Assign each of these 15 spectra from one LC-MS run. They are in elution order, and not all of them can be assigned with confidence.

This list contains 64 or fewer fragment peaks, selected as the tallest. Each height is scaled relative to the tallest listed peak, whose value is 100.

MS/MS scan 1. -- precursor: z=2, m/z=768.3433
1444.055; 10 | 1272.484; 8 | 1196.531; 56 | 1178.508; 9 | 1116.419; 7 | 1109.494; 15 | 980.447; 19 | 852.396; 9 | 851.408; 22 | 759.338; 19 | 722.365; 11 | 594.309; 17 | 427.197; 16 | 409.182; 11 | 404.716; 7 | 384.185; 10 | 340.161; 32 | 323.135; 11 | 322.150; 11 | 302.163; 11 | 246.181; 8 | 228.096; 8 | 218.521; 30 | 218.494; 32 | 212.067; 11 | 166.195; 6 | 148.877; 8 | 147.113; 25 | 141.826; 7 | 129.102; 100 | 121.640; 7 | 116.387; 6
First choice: ND(-18.01)KSEEEQSSSSVK (0.85)
Theoretical neutral mass: 1534.6747 Da
Source protein: Heterogeneous nuclear ribonucleoproteins C1/C2 (HNRNPC, P07910)
Species: Homo sapiens
Observed mass: 1534.672 Da
Assignments:
y1-H2O+	129.102
y1+	147.113
b2+	212.067
y2+	246.181
b3-H2O+	322.150
b3-NH3+	323.135
b3+	340.161
b4-H2O+	409.182
b4+	427.197
y6+	594.309
y7+	722.365
p-H2O++	759.338
y8+	851.408
y9+	980.447
y10+	1109.494
y11-H2O+	1178.508
y11+	1196.531
b12-H2O+	1272.484

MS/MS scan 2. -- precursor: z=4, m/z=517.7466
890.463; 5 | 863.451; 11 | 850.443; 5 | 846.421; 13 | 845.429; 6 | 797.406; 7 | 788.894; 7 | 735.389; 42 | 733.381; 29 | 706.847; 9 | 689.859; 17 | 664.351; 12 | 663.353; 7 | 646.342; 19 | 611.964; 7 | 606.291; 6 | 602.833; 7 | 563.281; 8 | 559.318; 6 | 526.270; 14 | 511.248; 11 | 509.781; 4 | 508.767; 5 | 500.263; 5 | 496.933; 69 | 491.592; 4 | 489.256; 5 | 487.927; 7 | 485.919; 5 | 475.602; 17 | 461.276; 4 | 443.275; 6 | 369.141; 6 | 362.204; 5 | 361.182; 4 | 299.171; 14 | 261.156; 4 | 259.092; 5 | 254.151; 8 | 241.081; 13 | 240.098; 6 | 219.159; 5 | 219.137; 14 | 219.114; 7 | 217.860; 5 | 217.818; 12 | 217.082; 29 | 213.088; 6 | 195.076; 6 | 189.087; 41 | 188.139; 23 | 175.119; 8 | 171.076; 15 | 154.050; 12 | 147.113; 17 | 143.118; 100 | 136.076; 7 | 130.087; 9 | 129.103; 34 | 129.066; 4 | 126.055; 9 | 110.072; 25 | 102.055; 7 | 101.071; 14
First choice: SEEEQSSSSVKKDE(+57.02)TNVK (0.35); or SEEEQSSSSVKKD(+57.02)ETNVK (0.30); or SEEEQSSSSVKK(+57.02)DETNVK (0.05)
Observed mass: 2066.957 Da
Assignments (top candidate):
imm(Q)	101.071
imm(E)	102.055
y1-H2O+	129.103
y1-NH3+	130.087
y1+	147.113
a2+	189.087
b2+	217.082
y4+	461.276
y13+++	489.256
y8++	509.781
y9++	559.318
y10++	602.833
y11++	646.342
y12++	689.859
y13++	733.381
y14-NH3++	788.894
y14++	797.406
y7+	890.463

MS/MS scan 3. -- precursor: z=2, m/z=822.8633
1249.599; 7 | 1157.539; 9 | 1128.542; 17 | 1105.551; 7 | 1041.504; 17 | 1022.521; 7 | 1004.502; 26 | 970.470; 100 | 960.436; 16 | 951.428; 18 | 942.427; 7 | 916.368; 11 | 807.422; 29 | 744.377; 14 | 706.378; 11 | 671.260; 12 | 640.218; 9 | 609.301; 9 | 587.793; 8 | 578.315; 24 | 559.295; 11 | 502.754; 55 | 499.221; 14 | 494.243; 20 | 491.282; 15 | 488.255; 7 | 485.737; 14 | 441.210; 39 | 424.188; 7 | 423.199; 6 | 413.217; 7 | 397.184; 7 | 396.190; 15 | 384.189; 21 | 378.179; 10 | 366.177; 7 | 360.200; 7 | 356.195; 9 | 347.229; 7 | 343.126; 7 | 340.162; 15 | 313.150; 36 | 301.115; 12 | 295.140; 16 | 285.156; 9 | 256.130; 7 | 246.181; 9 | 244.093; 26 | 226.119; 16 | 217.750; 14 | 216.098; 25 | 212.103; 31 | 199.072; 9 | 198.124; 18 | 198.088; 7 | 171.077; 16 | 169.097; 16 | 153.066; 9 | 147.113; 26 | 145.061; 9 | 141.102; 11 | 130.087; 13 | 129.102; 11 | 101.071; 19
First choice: no reliable match
Observed mass: 1643.712 Da

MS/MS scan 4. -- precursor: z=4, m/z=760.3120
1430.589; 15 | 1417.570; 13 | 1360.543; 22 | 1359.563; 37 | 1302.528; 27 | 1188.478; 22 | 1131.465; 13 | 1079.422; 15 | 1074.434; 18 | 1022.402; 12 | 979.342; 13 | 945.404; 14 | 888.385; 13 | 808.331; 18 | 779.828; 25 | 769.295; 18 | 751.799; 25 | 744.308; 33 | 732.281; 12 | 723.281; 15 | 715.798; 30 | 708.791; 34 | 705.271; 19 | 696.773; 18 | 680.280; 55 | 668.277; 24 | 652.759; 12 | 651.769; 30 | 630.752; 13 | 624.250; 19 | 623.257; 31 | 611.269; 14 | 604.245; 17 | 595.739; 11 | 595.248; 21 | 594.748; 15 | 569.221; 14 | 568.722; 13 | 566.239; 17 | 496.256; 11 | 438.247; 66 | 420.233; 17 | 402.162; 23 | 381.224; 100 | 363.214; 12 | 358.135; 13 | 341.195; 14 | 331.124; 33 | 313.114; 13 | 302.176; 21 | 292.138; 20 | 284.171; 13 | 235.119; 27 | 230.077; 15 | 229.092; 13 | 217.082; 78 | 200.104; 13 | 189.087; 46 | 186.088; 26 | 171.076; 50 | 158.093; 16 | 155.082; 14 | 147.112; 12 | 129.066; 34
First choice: TDNAGDQH(+57.02)GGGGGGGGGAGAAGGGGGGENYDDPHK (0.55); or TDNAGD(+57.02)QHGGGGGGGGGAGAAGGGGGGENYDDPHK (0.15)
Observed mass: 3037.219 Da
Assignments (top candidate):
int. AG	129.066
y1+	147.112
int. NA-CO	158.093
int. NA	186.088
a2+	189.087
int. AGA	200.104
b2+	217.082
int. GGGG	229.092
int. DN	230.077
int. PH	235.119
y2+	284.171
b3-H2O+	313.114
b3+	331.124
int. DNAG	358.135
y3-H2O+	363.214
y3+	381.224
b4+	402.162
y4+	496.256
y10++	566.239
y11++	594.748
y11++ 13C	595.248
y5+	611.269
y12++	623.257
y13++	651.769
y14++	680.280
b17++	705.271
y15++	715.798
b18-NH3++	732.281
b19++	769.295
y17++	779.828
y7+	888.385
y9+	1074.434
y10+	1131.465
y11+	1188.478
y13+	1302.528
y14+	1359.563
y15+	1430.589

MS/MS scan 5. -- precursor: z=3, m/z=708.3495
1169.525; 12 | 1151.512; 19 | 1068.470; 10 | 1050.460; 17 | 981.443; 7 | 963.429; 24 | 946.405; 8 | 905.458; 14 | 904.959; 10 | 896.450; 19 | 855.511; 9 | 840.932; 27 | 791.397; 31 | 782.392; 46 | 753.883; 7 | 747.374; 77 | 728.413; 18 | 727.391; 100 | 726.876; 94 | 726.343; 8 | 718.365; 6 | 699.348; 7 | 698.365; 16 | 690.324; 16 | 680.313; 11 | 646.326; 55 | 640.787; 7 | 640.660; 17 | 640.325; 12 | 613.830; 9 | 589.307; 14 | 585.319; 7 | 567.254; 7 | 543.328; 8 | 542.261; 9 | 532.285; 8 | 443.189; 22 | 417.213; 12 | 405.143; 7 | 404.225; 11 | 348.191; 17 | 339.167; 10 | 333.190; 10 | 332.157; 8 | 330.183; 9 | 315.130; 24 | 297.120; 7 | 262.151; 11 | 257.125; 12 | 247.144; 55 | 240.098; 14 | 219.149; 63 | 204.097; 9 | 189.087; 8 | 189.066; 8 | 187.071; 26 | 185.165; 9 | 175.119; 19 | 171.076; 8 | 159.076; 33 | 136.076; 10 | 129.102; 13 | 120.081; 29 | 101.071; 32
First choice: DAQQVEPEGQE(+57.02)KPSPATVR (0.60); or DAQQVEPE(+57.02)GQEKPSPATVR (0.10)
Observed mass: 2122.027 Da
Assignments (top candidate):
imm(Q)	101.071
a2+	159.076
y1+	175.119
b2+	187.071
b3-H2O+	297.120
b3+	315.130
b4+	443.189
b5+	542.261
y5+	543.328
y10++	585.319
y11++	613.830
y17+++	646.326
y13-NH3++	718.365
int. PEGQE(+57.02)K	726.343
y13++	726.876
y14-H2O++	782.392
y14++	791.397
y15++	840.932
y8+	855.511
y16-NH3++	896.450
y16++	904.959
y16++ 13C	905.458

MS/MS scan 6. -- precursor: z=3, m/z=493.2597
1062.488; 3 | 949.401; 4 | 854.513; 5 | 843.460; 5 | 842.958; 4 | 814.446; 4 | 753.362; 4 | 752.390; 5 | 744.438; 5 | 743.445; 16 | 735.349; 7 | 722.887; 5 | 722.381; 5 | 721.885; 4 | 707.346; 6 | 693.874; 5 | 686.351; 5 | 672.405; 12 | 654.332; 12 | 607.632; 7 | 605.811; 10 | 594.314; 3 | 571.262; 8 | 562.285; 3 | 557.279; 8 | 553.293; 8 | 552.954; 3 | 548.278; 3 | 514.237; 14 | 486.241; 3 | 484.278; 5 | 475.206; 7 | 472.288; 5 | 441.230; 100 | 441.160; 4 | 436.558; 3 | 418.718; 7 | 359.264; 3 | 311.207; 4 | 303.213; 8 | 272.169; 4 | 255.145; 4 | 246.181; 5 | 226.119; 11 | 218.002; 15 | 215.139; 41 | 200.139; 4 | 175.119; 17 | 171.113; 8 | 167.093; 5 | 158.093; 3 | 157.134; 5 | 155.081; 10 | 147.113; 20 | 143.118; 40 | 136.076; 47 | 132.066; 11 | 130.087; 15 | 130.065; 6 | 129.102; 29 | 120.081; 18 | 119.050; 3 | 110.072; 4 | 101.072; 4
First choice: GLPPHTTDQD(+57.02)LVK (0.25); or GLPPH(+57.02)TTDQDLVK (0.20); or GLPPHTTD(+57.02)QDLVK (0.20)
Observed mass: 1476.757 Da
Assignments (top candidate):
imm(Q)	101.072
imm(H)	110.072
y1-H2O+	129.102
y1-NH3+	130.087
a2+	143.118
y1+	147.113
b2+	171.113
y2+	246.181
y3+	359.264
y11+++	436.558
y9-H2O++	548.278
y9++	557.279
y10++	605.811
y11++	654.332

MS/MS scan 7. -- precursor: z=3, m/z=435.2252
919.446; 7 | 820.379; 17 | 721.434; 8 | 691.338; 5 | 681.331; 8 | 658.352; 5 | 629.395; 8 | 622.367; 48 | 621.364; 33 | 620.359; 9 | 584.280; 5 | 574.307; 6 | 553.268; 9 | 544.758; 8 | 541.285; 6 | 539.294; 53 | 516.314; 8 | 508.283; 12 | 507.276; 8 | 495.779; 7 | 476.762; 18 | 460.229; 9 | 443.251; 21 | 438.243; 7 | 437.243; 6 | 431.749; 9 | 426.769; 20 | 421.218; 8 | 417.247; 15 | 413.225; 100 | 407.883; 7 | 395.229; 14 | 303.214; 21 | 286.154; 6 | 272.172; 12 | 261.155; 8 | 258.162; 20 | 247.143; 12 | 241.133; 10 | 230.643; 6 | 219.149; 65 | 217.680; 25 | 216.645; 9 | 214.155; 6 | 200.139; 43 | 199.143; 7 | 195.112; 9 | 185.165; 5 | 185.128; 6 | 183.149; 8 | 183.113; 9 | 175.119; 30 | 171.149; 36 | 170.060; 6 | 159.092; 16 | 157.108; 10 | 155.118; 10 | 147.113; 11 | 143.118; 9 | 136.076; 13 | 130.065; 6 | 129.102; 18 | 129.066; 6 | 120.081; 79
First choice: VVWVEE(+57.02)SDKR (0.40); or VVWVEESD(+57.02)KR (0.30)
Observed mass: 1302.654 Da
Assignments (top candidate):
y1-H2O+	157.108
imm(W)	159.092
a2+	171.149
y1+	175.119
b2+	199.143
y2+	303.214
y7++	460.229
y8-NH3++	544.758
y8++	553.268
y5+	691.338
y6+	820.379
y7+	919.446

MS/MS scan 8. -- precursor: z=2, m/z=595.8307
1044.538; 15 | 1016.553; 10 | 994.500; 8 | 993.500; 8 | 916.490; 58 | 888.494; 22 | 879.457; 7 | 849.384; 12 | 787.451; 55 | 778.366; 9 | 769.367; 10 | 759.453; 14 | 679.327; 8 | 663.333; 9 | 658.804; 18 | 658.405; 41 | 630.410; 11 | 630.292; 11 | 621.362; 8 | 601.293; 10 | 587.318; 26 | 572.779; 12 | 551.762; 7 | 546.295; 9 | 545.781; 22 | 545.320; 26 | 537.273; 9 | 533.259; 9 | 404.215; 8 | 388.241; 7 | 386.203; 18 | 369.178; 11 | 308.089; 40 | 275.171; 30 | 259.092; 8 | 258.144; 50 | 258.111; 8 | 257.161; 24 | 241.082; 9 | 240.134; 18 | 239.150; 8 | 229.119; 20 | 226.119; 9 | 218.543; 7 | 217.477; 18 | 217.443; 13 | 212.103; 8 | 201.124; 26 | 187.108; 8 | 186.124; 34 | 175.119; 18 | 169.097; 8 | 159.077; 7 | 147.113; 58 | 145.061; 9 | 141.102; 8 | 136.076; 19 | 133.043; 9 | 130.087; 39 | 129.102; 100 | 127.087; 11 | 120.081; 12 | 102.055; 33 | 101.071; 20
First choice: (+57.02)-RAFLIEEQK (0.50)
Observed mass: 1189.647 Da
Assignments:
imm(Q)	101.071
imm(E)	102.055
imm(F)	120.081
y1-H2O+	129.102
y1-NH3+	130.087
y1+	147.113
y2-H2O+	257.161
y2-NH3+	258.144
y2+	275.171
y3-H2O+	386.203
y3+	404.215
y4+	533.259
b4+	545.320
p-NH3++	587.318
a5+	630.410
b5+	658.405
a6+	759.453
b6+	787.451
a7+	888.494
b7+	916.490
a8+	1016.553
b8+	1044.538

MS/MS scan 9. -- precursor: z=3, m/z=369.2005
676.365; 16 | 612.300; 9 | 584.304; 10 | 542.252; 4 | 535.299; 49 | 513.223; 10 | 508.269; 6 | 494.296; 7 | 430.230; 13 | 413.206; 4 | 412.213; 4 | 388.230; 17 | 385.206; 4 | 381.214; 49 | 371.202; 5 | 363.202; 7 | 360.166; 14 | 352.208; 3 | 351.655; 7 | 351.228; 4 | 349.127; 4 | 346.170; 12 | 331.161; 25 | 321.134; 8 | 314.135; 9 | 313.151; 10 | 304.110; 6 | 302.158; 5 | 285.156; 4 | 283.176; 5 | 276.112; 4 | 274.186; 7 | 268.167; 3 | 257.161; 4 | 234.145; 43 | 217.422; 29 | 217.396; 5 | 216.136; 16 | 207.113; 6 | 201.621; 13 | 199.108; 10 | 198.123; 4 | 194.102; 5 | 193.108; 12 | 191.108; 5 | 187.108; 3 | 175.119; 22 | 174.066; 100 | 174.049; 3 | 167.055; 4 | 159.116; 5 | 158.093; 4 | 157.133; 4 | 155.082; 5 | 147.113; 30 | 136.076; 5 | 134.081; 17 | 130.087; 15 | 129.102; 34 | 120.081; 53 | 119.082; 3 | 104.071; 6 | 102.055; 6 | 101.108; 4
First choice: KSDVE(-18.01)AIFSK (0.85)
Theoretical neutral mass: 1104.5815 Da
Observed mass: 1104.580 Da
Assignments:
a1+	101.108
imm(F)	120.081
y1-H2O+	129.102
y1-NH3+	130.087
y1+	147.113
y3++	191.108
b2-H2O+	198.123
b2-NH3+	199.108
b2+	216.136
y2+	234.145
y5++	283.176
b3-H2O+	313.151
b3-NH3+	314.135
b3+	331.161
b7++	363.202
y3+	381.214
b4-H2O+	412.213
b4-NH3+	413.206
b4+	430.230
y4+	494.296
a6+	584.304
b6+	612.300
y6+	676.365

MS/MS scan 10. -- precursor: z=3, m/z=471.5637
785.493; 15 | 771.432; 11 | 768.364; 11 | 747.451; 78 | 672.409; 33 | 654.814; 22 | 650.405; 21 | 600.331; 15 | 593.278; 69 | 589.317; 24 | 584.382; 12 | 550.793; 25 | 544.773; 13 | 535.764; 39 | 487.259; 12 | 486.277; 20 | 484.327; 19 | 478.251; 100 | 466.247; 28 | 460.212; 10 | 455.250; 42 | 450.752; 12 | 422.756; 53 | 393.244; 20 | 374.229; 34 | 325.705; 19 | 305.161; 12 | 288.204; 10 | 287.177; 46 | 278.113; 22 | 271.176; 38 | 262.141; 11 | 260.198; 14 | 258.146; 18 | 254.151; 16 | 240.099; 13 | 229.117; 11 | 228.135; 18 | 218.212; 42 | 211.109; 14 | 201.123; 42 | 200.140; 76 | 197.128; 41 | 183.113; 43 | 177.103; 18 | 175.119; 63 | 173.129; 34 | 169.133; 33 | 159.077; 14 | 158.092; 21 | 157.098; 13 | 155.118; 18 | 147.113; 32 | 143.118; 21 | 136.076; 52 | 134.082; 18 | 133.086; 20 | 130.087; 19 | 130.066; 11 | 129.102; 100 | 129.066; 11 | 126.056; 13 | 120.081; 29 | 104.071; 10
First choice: not identified
Observed mass: 1411.669 Da

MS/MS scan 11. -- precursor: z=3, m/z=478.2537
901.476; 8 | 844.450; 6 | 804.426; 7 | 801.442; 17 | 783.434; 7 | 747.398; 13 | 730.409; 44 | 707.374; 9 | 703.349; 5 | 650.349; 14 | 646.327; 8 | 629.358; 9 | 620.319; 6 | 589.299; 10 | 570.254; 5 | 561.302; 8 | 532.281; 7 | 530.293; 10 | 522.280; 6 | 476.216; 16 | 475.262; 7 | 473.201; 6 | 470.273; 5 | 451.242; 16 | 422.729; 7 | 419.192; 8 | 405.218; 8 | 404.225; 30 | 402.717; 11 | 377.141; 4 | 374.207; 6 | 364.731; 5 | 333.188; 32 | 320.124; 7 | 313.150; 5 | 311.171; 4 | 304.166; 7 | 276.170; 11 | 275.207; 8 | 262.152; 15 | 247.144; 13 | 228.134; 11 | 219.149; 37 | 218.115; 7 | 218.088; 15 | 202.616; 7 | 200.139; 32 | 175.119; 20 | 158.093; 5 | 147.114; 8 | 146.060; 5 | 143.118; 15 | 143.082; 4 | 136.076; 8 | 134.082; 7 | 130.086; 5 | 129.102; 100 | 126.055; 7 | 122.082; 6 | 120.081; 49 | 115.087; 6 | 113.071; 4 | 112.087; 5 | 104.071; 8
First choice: (+57.02)-VFDGIPPPYDKK (0.35); or VFD(+57.02)GIPPPYDKK (0.20); or VFDGIPPPYD(+57.02)KK (0.15)
Observed mass: 1431.739 Da
Assignments (top candidate):
imm(F)	120.081
a1+	129.102
y1-NH3+	130.086
imm(Y)	136.076
y1+	147.114
y2+	275.207
a2+	276.170
b2+	304.166
int. FDG	320.124
y6++	374.207
b3+	419.192
y7++	422.729
y8-H2O++	470.273
int. PPYD	473.201
b4+	476.216
a5+	561.302
int. PPPYD	570.254
b5+	589.299
y5+	650.349
y6+	747.398
y7+	844.450

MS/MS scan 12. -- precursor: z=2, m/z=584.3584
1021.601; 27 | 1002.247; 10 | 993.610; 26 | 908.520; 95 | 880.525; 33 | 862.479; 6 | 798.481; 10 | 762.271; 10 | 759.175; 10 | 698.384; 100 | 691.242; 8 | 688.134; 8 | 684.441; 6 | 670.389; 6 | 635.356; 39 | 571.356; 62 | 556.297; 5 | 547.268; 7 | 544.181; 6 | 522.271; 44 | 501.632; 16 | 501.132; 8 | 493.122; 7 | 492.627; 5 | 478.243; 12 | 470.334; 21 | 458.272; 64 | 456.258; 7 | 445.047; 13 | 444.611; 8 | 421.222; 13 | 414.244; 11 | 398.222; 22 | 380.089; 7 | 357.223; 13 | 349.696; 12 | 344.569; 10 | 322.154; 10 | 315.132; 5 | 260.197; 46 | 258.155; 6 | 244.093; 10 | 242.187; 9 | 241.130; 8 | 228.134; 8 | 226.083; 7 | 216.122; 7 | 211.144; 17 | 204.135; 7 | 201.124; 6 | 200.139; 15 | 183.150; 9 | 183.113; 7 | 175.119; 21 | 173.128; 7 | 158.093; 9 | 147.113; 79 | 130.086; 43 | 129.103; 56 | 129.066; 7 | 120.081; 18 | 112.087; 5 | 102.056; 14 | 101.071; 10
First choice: RLE(+57.02)EIPLIK (0.50); or (+57.02)-RLEEIPLIK (0.15)
Observed mass: 1166.702 Da
Assignments (top candidate):
imm(E)	102.056
imm(R-NH3)	112.087
y1-H2O+	129.103
y1-NH3+	130.086
y1+	147.113
int. IP-CO	183.150
int. IP	211.144
y2-H2O+	242.187
y2+	260.197
b5++	349.696
b6++	398.222
b3+	456.258
y4+	470.334
a5+	670.389
b5+	698.384
a7+	880.525
b7+	908.520
a8+	993.610
b8+	1021.601

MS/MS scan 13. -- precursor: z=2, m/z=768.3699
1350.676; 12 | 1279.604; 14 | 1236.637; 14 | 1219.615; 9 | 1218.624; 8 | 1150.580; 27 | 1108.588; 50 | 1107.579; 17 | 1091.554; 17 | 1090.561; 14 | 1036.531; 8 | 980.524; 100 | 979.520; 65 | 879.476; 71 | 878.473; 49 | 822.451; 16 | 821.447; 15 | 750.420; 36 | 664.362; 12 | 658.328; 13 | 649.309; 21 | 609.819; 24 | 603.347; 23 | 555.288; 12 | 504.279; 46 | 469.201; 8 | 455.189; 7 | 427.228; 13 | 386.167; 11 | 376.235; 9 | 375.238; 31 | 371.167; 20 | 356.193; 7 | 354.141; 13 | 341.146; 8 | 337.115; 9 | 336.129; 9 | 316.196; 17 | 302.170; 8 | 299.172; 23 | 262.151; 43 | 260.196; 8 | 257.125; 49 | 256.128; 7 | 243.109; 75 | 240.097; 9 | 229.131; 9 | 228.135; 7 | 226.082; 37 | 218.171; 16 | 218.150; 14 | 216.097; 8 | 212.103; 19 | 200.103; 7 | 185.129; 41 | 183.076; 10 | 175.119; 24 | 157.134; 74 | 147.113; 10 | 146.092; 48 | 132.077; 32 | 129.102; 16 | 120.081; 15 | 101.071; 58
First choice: (+57.02)-AQEGGGSEVFQELK (0.65)
Observed mass: 1534.725 Da
Assignments:
a1+	101.071
imm(F)	120.081
y1-H2O+	129.102
y1+	147.113
a2+	229.131
b2-NH3+	240.097
b2+	257.125
y2+	260.196
b3+	386.167
y5+	664.362
y8+	979.520
y9+	1036.531
y11+	1150.580
y12+	1279.604

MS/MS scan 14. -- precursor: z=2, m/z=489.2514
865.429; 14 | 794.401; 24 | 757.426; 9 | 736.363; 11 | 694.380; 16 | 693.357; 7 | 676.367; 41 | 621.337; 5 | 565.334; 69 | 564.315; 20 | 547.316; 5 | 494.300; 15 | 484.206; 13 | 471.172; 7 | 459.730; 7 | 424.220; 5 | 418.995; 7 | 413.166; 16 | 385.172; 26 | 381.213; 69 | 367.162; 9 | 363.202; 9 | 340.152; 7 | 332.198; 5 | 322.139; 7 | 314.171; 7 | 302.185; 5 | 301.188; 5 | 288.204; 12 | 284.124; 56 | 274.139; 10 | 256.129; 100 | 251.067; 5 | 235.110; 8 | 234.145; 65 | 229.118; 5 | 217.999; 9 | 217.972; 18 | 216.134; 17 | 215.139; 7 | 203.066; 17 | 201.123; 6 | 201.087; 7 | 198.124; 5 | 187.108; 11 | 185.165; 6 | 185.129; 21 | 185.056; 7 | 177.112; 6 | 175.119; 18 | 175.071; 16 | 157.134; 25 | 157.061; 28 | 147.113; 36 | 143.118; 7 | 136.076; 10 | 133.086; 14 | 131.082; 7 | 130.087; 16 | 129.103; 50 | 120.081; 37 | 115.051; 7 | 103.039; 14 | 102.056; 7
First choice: SDVE(-18.01)AIFSK (0.35); or SD(-18.01)VEAIFSK (0.25); or S(-18.01)DVEAIFSK (0.05)
Observed mass: 976.488 Da
Assignments (top candidate):
imm(F)	120.081
y1-H2O+	129.103
y1-NH3+	130.087
y1+	147.113
int. AI-CO	157.134
a2+	175.071
b2-H2O+	185.056
int. AI	185.129
b2+	203.066
y2-H2O+	216.134
y2+	234.145
int. FS	235.110
a3+	274.139
b3-H2O+	284.124
int. AIF	332.198
y3-H2O+	363.202
y3+	381.213
a4+	385.172
b4+	413.166
b5+	484.206
y4+	494.300
y5+	565.334
y6+	676.367
y7-H2O+	757.426

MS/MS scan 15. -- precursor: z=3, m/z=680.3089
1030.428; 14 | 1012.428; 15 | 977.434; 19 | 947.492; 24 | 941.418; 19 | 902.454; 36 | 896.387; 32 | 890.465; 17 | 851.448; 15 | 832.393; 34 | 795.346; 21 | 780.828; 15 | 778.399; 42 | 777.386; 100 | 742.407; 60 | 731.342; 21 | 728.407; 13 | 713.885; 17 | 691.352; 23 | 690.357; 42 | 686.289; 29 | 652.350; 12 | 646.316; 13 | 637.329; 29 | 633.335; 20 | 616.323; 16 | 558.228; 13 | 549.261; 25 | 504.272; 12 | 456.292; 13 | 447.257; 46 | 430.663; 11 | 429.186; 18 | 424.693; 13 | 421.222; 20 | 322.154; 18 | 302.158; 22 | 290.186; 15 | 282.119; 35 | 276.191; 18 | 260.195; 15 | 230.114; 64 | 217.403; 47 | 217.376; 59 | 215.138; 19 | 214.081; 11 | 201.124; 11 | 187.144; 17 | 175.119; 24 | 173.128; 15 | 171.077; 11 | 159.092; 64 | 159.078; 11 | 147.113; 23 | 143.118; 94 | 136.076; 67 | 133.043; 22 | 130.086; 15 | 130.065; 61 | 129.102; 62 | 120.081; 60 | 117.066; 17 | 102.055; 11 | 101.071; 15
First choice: SH(+57.02)FEQWGTLTDC(+57.02)VVM(+15.99)R (0.55); or (+57.02)-SHFEQWGTLTDC(+57.02)VVM(+15.99)R (0.15)
Observed mass: 2037.905 Da
Assignments (top candidate):
imm(Q)	101.071
imm(E)	102.055
imm(F)	120.081
imm(C(cam))	133.043
imm(W)	159.092
y1+	175.119
b2+	282.119
y2+	322.154
y3+	421.222
b3+	429.186
y4-CH4SO+	456.292
b4+	558.228
y5-CH4SO+	616.323
b5+	686.289
y6+	795.346
y7-CH4SO+	832.393
y7+	896.387
b8-H2O+	1012.428
b8+	1030.428

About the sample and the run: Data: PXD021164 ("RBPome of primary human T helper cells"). The sample analysed here came from Homo sapiens. The sample: material: CD4+ T helper cells (TH0 culture); treatment: UV crosslinking; extract: oligo-dT RNA interactome capture eluate, RNase treated. The digesting enzyme was trypsin. Fragment spectra were generated by HCD and measured on Q Exactive HF.